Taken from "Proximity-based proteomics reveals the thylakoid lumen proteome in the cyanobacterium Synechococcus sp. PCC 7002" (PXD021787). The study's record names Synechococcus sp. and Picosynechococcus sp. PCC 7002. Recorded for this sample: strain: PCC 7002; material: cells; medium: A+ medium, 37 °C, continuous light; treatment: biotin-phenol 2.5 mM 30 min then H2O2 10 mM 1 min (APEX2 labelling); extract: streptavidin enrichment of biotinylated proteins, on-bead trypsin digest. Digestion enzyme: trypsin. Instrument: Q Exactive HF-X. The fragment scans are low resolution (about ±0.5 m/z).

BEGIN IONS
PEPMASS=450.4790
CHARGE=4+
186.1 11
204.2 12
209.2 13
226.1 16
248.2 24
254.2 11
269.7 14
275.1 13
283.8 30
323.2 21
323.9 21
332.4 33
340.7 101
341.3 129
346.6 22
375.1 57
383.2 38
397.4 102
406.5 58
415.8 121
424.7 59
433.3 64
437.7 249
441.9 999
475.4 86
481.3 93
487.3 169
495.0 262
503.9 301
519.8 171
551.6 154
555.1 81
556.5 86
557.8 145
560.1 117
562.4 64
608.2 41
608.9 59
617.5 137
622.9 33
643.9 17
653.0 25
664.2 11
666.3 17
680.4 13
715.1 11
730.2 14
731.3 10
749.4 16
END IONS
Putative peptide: NKDHANIGTVGHVDHGK
Confidence in the match: near certain, 99%
Alternatives: n/a
Theoretical neutral mass: 1797.8870 Da; Error: -0.1 ppm; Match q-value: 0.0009; Observed mass: 1797.887 Da; Order not shown by the fragments: D3-H4, G8-T9, V13-K17
Ion assignments: y10++ (503.9); b4+ (495.0); y15+++ (519.8); y12++ (617.5); y8-H2O++ or b12+++ (415.8); y11++ (560.1); b7++ (397.4); b6++ (340.7); y9++ or y14-H2O+++ (475.4); y5+ (555.1); y16+++ (562.4); y8++ (424.7); y7++ (375.1); y12-H2O++ (608.2); b12++ (622.9); y13++ (653.0); b4++ (248.2); y6++ (346.6); y3-NH3+ (323.9)